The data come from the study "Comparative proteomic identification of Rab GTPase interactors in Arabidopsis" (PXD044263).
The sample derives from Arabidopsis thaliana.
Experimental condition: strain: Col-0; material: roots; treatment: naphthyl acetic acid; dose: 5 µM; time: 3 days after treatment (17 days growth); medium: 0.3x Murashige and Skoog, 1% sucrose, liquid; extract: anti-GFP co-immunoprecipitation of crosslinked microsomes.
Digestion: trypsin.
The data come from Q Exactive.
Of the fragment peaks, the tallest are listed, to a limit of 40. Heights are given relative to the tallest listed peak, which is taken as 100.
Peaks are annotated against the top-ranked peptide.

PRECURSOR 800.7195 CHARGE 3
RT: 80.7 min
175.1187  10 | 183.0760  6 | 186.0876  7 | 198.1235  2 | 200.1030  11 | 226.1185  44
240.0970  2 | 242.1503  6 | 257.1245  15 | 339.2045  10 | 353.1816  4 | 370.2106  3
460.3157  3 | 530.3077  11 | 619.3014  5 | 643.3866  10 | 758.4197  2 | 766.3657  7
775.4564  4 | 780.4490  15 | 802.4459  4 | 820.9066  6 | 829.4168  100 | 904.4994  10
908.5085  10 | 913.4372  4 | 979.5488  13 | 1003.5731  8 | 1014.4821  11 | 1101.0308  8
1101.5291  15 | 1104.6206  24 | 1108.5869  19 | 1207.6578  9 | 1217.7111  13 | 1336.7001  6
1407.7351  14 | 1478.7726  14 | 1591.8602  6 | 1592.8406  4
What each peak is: 175.1187 y1 | 619.3014 y5 | 766.3657 y6 | 913.4372 y7 | 1014.4821 y8 | 829.4168 y13^2+ | 1101.0308 y18^2+ | 200.1030 b2 | 257.1245 b3 | 370.2106 b4 | 820.9066 y13-17^2+ | 183.0760 b2-17 | 240.0970 b3-17 | 353.1816 b4-17 | 186.0876 internal QG | 1101.5291 y18^2+ iso1
Best match: AQGLEEDPRNYLTFFC(cam)LGNR
Reliability: 0.90
Other candidates: none found
Modified residues: carbamidomethylation on C16 | Formula: C105H158N30O33S | Monoisotopic mass: 2399.1328 Da | Cleavages seen: 9 of 19 | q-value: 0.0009 | Residues the ladder does not order: A1-Q2, E5-D7, P8-L12, C16-N19